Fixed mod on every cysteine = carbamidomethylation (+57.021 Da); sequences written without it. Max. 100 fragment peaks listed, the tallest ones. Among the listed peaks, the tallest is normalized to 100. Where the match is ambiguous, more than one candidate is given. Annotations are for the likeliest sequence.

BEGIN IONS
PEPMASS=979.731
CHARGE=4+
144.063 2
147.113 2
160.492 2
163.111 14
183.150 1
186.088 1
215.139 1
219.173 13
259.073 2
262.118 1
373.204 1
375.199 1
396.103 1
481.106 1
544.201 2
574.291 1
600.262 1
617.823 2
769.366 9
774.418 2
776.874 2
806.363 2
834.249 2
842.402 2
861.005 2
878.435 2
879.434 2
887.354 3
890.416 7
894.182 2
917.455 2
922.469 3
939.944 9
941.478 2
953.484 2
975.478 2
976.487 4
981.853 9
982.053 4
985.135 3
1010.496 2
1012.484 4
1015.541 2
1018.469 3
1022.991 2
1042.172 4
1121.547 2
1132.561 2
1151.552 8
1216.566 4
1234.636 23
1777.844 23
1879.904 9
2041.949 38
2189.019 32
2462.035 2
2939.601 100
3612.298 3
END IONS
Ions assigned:
922.47,y8
1234.64,y11
617.82,y11++
1777.84,y16
939.94,y17++
2041.95,y18
2189.02,y19
1151.55,y20++
375.20,b3
1015.54,b9
1012.48,y18-H2O++
975.48,precursor-NH3++++
544.20,internal PEMAD
Peptide call: VFQGVLELEGVEGQELFYTPEMADPKSELFGETAR [90%]
Modifications: none
Bonds covered: 9 of 34
Species: Homo sapiens
Stretches of unproven order: V1-Q3, G4-E9, G10-E15, P20-D24, P25-S27, E28-R35

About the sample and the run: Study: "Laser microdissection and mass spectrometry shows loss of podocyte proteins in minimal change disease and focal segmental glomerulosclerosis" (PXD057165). In terms of species, the sample is from Homo sapiens. Sample conditions: material: kidney glomeruli (laser-microdissected, FFPE biopsy); clinical group: primary focal segmental glomerulosclerosis. Protease: trypsin. Run on Q Exactive.